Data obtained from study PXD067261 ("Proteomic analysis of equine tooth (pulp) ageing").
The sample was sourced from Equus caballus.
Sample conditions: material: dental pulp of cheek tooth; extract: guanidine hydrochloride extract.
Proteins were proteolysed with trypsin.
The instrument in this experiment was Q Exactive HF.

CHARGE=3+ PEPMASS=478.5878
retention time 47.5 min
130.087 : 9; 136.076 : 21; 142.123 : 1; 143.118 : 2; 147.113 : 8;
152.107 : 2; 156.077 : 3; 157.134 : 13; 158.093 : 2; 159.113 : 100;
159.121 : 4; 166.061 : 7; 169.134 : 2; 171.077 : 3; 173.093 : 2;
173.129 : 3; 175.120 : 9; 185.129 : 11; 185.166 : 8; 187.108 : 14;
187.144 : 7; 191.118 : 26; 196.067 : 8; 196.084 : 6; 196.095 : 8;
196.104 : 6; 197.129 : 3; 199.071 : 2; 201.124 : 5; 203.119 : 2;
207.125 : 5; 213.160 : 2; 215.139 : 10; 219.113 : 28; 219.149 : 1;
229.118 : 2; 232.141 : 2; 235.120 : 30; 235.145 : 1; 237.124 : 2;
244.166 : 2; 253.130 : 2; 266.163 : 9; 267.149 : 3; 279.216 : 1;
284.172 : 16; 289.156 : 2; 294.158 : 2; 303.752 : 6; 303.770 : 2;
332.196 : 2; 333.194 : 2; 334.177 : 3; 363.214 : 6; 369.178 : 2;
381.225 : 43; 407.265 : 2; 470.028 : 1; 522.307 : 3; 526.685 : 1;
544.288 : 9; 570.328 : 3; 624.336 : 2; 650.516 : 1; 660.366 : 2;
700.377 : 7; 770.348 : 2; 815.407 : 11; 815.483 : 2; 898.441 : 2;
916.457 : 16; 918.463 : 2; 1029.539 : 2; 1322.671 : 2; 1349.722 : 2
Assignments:
y1 147.113
y2 284.172
y3 381.225
y3^2 191.118
y4 544.288
y6 700.377
y7 815.407
y8 916.457
y9 1029.539
b2 187.108
b3 334.177
y1-NH3 130.087
y2-H2O 266.163
y2-NH3 267.149
y3-H2O 363.214
y8-H2O 898.441
a2 159.113
internal-AL-CO 157.134
internal-AL 185.129
internal-LT-CO 187.144
internal-LT-H2O 197.129
internal-PH-CO 207.125
internal-LT 215.139
internal-FA 219.113
internal-PH 235.120
internal-FAL 332.196
Imm-Y 136.076
Potential peptides:
- SVFALTN(+0.98)GVYPHK (near certain)
Mods: deamidation on N7
Elemental formula: C67H100N16O19
Calculated monoisotopic mass: 1432.7351 Da
Explained intensity: 75%
Precursor neutral mass: 1432.742 Da
Order taken from the database: S1-V2, G8-V9